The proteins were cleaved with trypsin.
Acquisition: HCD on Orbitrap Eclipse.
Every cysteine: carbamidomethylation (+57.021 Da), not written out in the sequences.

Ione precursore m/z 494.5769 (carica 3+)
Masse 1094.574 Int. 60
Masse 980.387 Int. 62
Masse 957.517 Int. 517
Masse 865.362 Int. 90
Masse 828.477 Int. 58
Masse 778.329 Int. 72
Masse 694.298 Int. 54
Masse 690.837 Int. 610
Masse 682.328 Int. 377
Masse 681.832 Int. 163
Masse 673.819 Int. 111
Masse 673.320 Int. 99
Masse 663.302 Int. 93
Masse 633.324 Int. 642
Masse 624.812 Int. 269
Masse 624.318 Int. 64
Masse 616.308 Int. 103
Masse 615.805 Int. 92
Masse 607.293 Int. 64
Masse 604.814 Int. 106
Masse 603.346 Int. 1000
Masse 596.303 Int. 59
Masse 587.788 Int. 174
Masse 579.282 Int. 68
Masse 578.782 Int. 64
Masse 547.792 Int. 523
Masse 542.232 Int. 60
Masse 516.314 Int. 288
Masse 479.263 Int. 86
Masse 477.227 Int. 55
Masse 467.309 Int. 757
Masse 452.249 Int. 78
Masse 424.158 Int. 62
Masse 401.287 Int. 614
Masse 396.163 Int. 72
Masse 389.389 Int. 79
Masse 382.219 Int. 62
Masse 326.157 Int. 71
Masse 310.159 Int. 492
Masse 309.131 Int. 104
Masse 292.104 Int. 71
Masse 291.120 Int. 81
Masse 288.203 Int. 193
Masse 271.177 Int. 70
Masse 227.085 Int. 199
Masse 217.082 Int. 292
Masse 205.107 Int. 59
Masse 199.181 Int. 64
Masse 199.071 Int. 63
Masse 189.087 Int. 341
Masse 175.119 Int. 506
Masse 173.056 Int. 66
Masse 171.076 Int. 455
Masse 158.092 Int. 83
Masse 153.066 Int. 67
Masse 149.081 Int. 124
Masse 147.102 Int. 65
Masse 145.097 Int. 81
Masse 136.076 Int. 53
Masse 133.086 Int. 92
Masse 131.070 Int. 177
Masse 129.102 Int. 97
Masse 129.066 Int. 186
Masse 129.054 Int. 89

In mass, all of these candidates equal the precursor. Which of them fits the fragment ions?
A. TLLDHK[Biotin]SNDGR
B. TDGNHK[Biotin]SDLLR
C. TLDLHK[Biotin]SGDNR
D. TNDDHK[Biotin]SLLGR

Option B.

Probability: 0.90
Peak labels:
- 158.09: y1-NH3+
- 173.06: internal DG
- 175.12: y1+
- 189.09: a2+
- 199.07: b2-H2O+
- 217.08: b2+
- 271.18: y2-NH3+
- 288.20: y2+
- 309.13: internal GNH
- 401.29: y3+
- 424.16: internal DGNH
- 479.26: y6++
- 516.31: y4+
- 547.79: y7++
- 596.30: y8-NH3++
- 603.35: y5+
- 604.81: y8++
- 624.32: y9-H2O++
- 624.81: y9-NH3++
- 633.32: y9++
- 663.30: internal GNHK[Biotin]
- 681.83: y10-H2O++
- 682.33: y10-NH3++
- 690.84: y10++
- 694.30: internal HK[Biotin]SD
- 957.52: y6+
- 1094.57: y7+